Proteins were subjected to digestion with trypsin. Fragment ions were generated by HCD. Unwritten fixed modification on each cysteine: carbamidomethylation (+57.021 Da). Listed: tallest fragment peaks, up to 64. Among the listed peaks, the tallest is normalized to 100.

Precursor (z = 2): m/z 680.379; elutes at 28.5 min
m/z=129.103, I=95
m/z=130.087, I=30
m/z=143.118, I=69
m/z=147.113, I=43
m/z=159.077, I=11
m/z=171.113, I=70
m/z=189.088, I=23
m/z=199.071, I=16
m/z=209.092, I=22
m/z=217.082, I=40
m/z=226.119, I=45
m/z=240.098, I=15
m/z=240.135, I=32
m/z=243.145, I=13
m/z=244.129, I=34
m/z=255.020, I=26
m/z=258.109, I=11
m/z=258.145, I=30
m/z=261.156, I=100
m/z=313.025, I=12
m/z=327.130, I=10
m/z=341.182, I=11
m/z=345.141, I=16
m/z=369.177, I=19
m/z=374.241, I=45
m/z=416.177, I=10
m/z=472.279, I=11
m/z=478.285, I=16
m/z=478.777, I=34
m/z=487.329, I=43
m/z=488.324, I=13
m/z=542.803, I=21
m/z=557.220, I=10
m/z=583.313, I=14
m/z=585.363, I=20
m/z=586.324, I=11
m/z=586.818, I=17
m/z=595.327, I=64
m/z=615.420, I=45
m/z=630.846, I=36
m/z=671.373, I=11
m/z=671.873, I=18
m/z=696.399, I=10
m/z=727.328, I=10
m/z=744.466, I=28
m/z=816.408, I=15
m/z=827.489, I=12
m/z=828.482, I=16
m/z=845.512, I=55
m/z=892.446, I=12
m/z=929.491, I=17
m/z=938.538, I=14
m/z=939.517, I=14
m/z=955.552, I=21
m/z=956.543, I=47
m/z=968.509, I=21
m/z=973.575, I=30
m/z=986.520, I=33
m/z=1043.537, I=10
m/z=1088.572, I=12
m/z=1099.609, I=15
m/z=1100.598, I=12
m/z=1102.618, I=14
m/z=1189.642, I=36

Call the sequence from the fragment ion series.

Precursor m/z 680.379, charge 2+, neutral mass 1358.743 Da.

We read the y series from the C-terminus, starting from water plus a proton (19.018):
y1 147.113: +128.095 = K
y2 261.156: +114.043 = N
y3 374.241: +113.085 = L/I
y4 487.329: +113.088 = L/I
y5 615.420: +128.091 = K
y6 744.466: +129.046 = E
y7 845.512: +101.046 = T
y8 973.575: +128.063 = Q
y9 1102.618: +129.043 = E
y10 1189.642: +87.024 = S
Final y -> MH+: 170.11 = a gap (could be A + V, or G + L/I, in either order)

b series, read from the N-terminus, beginning at a proton (1.007):
b2 171.113: +170.106 = a gap (could be A + V, or G + L/I, in either order)
b3 258.145: +87.032 = S
b(n) 986.520: +728.375 = an unresolved gap
b(n) 1099.609: +113.089 = L/I
Interval from the last b ion to the full peptide (MH+ less H2O): 242.13 = a gap (could be E + L/I, or K + N, in either order)

These singly charged ions give only part of the sequence: [gap 170.106]SEQTEKLLNK. Any L could be I.

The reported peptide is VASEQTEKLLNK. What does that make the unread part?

The gap of 170.106 is VA, calculated 170.106.
Peptide mass: 1358.741 Da (calculated).

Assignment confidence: 99%
Peak labels: 147.113 y1, 261.156 y2, 374.241 y3, 487.329 y4, 615.420 y5, 744.466 y6, 845.512 y7, 973.575 y8, 1102.618 y9, 1189.642 y10, 595.327 y10^2, 630.846 y11^2, 171.113 b2, 258.145 b3, 986.520 b9, 1099.609 b10, 129.103 y1-H2O, 130.087 y1-NH3, 243.145 y2-H2O, 244.129 y2-NH3, 828.482 y7-NH3, 955.552 y8-H2O, 956.543 y8-NH3, 478.285 y8-H2O^2, 478.777 y8-NH3^2, 542.803 y9-H2O^2, 586.324 y10-H2O^2, 586.818 y10-NH3^2, 240.135 b3-H2O, 369.177 b4-H2O, 727.328 b7-H2O, 968.509 b9-H2O, 143.118 a2, 671.373 parent-H2O^2, 671.873 parent-NH3^2, 159.077 internal-AS, 189.088 internal-SE-CO, 199.071 internal-SE-H2O, 217.082 internal-SE, 240.098 internal-EQ-H2O, 258.109 internal-EQ, 327.130 internal-SEQ-H2O, 345.141 internal-SEQ, 416.177 internal-ASEQ, 472.279 internal-TEKL